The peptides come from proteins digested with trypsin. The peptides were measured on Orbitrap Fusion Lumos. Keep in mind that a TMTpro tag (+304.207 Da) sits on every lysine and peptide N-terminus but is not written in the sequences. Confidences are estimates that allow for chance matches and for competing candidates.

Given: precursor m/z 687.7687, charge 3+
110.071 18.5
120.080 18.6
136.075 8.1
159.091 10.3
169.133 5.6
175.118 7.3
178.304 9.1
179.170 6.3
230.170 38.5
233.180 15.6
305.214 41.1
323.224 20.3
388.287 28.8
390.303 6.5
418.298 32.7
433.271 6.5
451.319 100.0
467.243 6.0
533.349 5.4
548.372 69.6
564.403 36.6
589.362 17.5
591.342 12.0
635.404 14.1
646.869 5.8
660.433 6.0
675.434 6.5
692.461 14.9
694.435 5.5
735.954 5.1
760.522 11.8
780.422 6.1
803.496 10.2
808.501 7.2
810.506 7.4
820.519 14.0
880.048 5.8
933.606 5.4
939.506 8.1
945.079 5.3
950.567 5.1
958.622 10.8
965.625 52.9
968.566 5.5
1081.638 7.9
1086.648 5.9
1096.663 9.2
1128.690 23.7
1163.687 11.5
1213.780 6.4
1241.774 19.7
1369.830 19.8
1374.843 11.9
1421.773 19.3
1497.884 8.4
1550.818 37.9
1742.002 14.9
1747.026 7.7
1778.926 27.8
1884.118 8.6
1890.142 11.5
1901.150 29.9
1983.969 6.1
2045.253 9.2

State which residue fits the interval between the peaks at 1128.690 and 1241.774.
The gap equals 113.084 and corresponds to leucine or isoleucine (L/I), which has a residue mass of 113.084.

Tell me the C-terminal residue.
Lysine, symbol K.

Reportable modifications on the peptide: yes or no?
Nope.

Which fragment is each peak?
451.32 y1 +K; 564.40 y2 +L; 692.46 y3 +Q; 820.52 y4 +Q; 933.61 y5 +I; 1096.66 y6 +Y; 418.30 b1 +L; 965.63 b3 +KD; 1128.69 b4 +Y; 1241.77 b5 +I; 1369.83 b6 +Q; 1497.88 b7 +Q; 675.43 y3-NH3; 803.50 y4-NH3; 390.30 a1; 1213.78 a5; 136.08 imm. Y; 305.21 tag ion

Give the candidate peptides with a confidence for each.
LKDYIQQLK
ID confidence: 0.99
Lower-ranked matches: none in contention

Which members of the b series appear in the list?
b1, b3, b4, b5, b6 and b7.

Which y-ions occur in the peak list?
y1, y2, y3, y4, y5 and y6.